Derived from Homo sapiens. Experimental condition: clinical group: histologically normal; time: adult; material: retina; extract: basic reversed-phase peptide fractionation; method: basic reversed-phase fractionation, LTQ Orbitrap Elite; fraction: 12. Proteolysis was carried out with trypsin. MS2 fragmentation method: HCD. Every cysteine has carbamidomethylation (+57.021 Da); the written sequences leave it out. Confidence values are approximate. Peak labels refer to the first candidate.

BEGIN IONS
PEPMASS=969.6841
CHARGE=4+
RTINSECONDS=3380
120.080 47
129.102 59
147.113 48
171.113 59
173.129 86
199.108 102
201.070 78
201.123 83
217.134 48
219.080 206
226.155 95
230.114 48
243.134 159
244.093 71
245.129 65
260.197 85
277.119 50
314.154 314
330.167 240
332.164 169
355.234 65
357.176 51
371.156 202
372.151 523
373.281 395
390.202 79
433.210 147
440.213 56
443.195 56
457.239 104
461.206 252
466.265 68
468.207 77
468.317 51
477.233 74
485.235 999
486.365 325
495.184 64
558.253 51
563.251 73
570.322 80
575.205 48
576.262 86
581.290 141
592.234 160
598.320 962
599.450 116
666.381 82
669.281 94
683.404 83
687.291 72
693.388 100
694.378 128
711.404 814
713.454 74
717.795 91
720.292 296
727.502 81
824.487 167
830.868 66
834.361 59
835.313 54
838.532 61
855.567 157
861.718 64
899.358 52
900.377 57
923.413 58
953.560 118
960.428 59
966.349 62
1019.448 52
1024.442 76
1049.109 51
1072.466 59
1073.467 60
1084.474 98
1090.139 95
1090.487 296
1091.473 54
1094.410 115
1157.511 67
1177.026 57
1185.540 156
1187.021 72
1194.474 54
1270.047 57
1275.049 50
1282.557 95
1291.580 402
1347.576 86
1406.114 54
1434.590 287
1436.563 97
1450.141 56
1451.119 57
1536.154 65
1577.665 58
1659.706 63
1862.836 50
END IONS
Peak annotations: 495.184 -> y3; 592.234 -> y4; 720.292 -> y5; 835.313 -> y6; 966.349 -> y7; 1094.410 -> y8; 669.281 -> y11(2+); 1434.590 -> y12; 717.795 -> y12(2+); 1185.540 -> y22(2+); 1291.580 -> y24(2+); 1406.114 -> y26(2+); 1090.139 -> y31(3+); 219.080 -> b2; 332.164 -> b3; 461.206 -> b4; 1157.511 -> b23(2+); 575.205 -> y4-17; 1019.448 -> y18-18(2+); 1177.026 -> y22-17(2+); 1282.557 -> y24-18(2+); 1577.665 -> y30-17(2+); 201.070 -> b2-18; 314.154 -> b3-18; 443.195 -> b4-18; 960.428 -> b9-18; 433.210 -> a4; 330.167 -> internal SLE; 357.176 -> internal TGTP; 371.156 -> internal PTGD; 390.202 -> internal LEF; 440.213 -> internal PN[Deamidated]GGL; 477.233 -> internal SLEF; 120.080 -> imm. F
Sequence: MSLEFPTGDSTQPN[Deamidated]GGLSHTGTPKPSGVQMDQPCCR (probable)
Modifications: deamidation on N14
Backbone bonds with an ion: 16 of 35
Protein match: Endophilin-A1 (SH3GL2, Q99962)
Protein positions: 261-296
Protein's organism: Homo sapiens